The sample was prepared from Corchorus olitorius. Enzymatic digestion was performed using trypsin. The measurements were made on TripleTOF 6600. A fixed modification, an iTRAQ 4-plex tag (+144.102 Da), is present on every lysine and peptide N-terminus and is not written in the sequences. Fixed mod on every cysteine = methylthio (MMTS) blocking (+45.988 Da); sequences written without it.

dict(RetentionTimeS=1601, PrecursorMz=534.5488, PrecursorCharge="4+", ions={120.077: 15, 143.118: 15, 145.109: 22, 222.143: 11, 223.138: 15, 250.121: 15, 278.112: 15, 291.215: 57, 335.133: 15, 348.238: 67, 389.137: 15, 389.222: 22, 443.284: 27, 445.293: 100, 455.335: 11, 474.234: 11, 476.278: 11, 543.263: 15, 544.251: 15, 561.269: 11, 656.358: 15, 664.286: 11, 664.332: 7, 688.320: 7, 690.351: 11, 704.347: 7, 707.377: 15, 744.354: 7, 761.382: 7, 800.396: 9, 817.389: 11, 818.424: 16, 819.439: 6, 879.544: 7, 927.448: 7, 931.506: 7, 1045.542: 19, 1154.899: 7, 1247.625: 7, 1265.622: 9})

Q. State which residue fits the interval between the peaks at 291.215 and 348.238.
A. Here the gap is 57.023, a match for glycine (G) with its residue mass of 57.021.

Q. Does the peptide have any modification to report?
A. No, there is none to report.

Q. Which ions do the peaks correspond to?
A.
  291.22 y1 +K
  348.24 y2 +G
  445.29 y3 +P
  474.23 b4
  561.27 b5 +S
  761.38 b7 +IS
  818.42 b8 +G
  931.51 b9 +I
  1045.54 b10 +N
  1265.62 b12 +YG
  543.26 b5-H2O
  544.25 b5-NH3
  656.36 b6-H2O
  744.35 b7-NH3
  800.40 b8-H2O
  1247.63 b12-H2O
  389.22 a3
  250.12 int(NY-CO)
  278.11 int(NY)
  335.13 int(NYG)
  145.11 cleaved tag

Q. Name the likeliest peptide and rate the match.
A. SNAGSISGINYGLAAGLPGK, probability 99%

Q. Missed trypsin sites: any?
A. It has none.

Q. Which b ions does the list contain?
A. b4, b5, b7, b8, b9, b10 and b12.

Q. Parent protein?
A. Non-specific lipid-transfer protein (COLO4_16373, A0A1R3JHT2), residues 79 to 98.

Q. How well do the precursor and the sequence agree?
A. A theoretical m/z of 534.5479 puts the error at +1.6 ppm.